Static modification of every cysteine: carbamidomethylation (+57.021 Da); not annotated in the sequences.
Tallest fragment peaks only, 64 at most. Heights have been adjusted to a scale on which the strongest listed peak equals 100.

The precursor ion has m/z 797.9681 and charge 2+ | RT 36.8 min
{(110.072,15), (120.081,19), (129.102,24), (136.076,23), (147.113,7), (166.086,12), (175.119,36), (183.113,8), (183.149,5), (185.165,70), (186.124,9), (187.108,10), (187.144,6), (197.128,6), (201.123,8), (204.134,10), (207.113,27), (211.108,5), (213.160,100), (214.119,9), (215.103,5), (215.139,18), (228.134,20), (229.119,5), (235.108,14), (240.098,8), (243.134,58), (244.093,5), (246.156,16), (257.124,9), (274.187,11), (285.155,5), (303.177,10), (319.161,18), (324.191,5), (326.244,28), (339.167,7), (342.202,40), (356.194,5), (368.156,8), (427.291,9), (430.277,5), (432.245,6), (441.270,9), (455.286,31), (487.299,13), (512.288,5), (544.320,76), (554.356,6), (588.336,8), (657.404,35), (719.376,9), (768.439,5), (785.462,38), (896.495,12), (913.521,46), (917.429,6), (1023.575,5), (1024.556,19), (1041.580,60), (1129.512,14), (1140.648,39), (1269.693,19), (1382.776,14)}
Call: LVLEVQQQIGGGVVR, 0.99
Modified residues: none
Elemental formula: C70H123N21O21
Monoisotopic mass: 1593.9202 Da
Mass error: +0.9 ppm
Share of listed intensity explained: 73%
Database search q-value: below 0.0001
Source protein: ATP synthase subunit beta (atpD, B6EHG4)
Position in protein: 39-53
Species: Aliivibrio salmonicida
Measured neutral mass: 1593.922 Da
Residues the ladder does not order: L1-V2, G12-V13
Ion assignments: y1 (175.119), y2 (274.187), y4 (430.277), y5 (487.299), y6 (544.320), y7 (657.404), y8 (785.462), y9 (913.521), y10 (1041.580), y11 (1140.648), y12 (1269.693), y13 (1382.776), b2 (213.160), b3 (326.244), b4 (455.286), b5 (554.356), y8-NH3 (768.439), y9-NH3 (896.495), y10-NH3 (1024.556), a2 (185.165), a4 (427.291), internal-EV-CO (201.123), internal-EV-H2O (211.108), internal-GGV (214.119), internal-LE-CO (215.139), internal-VQ (228.134), internal-EV (229.119), internal-LE (243.134), internal-QQ (257.124), internal-IGGG (285.155), internal-VLE-H2O (324.191), internal-VLE (342.202), internal-VQQ (356.194), internal-VLEV (441.270)

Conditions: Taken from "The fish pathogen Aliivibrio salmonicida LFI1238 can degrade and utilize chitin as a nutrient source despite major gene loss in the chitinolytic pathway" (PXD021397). Species sampled: Aliivibrio salmonicida LFI1238. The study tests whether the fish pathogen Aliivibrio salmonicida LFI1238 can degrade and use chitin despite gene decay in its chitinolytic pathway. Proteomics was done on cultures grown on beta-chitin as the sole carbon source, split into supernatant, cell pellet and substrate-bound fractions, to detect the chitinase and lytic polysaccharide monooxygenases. The sample: strain: LFI1238; medium: minimal medium with 1% beta-chitin as sole carbon source; time: mid-exponential phase. enzyme=trypsin. Recorded with HCD fragmentation (instrument: Q Exactive).